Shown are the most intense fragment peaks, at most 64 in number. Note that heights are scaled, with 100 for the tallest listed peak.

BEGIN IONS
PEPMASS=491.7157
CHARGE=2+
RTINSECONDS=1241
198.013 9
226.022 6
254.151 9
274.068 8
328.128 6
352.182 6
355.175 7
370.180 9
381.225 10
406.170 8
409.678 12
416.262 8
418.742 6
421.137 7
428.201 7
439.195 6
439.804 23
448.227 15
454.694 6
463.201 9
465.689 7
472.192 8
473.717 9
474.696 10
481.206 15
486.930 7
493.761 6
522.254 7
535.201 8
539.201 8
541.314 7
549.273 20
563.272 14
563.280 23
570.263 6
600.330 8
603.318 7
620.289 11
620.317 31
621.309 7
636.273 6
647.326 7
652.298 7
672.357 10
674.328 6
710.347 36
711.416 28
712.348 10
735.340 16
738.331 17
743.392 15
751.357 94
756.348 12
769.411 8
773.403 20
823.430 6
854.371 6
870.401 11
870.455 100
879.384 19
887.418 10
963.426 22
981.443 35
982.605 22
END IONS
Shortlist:
* AC(+57.02)MATWSR, probability 99%
Modified residues: carbamidomethylation on C2 | Elemental formula: C40H63N13O12S2 | Theoretical neutral mass: 981.4161 Da | Explained intensity: 18% | Bonds covered: 4 of 7 | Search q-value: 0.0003 | Source protein: 1-acyl-sn-glycerol-3-phosphate acyltransferase (CCNA_02302, A0A0H3CA30) | Position in protein: 37-44 | Measured neutral mass: 981.417 Da | Order not shown by the fragments: A1-C2, W6-R8
Ion assignments: y6 (751.357) | y5 (620.317) | y4 (549.273) | y3 (448.227) | b5 (535.201)

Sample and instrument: The sample was obtained from Caulobacter vibrioides NA1000. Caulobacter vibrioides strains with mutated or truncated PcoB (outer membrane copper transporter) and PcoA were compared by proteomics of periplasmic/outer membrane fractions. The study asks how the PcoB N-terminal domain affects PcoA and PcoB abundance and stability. Conditions of this sample: strain: NA1000; medium: PYE. The proteins were cleaved with trypsin. Instrument for these spectra: timsTOF Pro.